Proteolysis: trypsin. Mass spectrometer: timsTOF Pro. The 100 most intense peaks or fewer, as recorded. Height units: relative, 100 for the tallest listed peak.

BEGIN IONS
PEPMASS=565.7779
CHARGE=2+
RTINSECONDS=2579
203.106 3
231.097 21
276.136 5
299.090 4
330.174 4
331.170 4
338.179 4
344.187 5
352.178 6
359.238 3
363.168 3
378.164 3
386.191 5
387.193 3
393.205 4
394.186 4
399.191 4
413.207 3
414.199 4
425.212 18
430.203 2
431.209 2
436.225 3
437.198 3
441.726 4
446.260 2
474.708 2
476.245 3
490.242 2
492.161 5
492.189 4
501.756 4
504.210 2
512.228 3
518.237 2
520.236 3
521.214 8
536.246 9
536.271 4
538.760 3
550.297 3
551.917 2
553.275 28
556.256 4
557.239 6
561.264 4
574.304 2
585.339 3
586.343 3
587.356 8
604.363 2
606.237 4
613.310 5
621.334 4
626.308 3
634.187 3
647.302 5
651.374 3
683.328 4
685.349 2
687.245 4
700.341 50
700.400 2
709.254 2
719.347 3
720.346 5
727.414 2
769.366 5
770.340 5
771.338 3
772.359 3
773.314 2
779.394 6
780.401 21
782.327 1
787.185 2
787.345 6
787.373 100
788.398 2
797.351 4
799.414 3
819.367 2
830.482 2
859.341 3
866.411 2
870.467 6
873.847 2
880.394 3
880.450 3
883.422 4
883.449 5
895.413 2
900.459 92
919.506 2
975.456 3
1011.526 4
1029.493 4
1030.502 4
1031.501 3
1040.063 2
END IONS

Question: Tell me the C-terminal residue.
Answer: R, arginine.

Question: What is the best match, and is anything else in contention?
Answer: TELSFQSYR
ID confidence: 99%
Alternative assignments: none

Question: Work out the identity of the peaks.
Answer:
a2	203.106
b2	231.097
y2	338.179
b3	344.187
y6 2+	394.186
b4-H2O	413.207
y3	425.212
b4	431.209
y7-H2O 2+	441.726
int LSFQ	476.245
y4-NH3	536.246
y4	553.275
y5-NH3	683.328
y5	700.341
y6-H2O	769.366
y6-NH3	770.340
y6-NH3 isotope	771.338
y6	787.373
y7-NH3	883.422
y7	900.459
y8	1029.493
y8 isotope	1030.502
y8 2nd isotope	1031.501

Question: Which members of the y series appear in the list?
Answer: y2, y3, y4, y5, y6, y7 and y8.